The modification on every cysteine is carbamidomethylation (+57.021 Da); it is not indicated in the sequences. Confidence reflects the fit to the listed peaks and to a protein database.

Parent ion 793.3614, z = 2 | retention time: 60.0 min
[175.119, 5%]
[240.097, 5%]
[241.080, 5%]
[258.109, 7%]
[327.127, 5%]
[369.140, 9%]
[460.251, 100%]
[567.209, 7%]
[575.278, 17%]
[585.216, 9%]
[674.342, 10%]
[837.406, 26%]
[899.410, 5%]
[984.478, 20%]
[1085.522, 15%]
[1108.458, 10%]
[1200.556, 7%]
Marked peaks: y1 (175.119); b2-H2O (240.097); b2-NH3 (241.080); b2 (258.109); b3-NH3 (369.140); y4 (460.251); y5 (575.278); b5-NH3 (585.216); y6 (674.342); y7 (837.406); y8 (984.478); y9 (1085.522); b9-H2O (1108.458); y10 (1200.556)
Potential peptides:
1. QEQDTFYVDPTSR [0.99]
Chemical formula: C68H100N18O26
Monoisotopic mass: 1584.7056 Da
Explained intensity: 94%
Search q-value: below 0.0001
From protein: Phenylalanine--tRNA ligase subunit alpha (pheS, A0ACD4BA16)
Measured neutral mass: 1584.708 Da
Stretches of unproven order: Q1-E2, P10-S12

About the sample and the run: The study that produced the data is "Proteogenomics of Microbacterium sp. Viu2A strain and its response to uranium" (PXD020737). The sample was prepared from Microbacterium sp. Recorded for this sample: strain: Viu2A. The digestion used trypsin. Run on Q Exactive HF.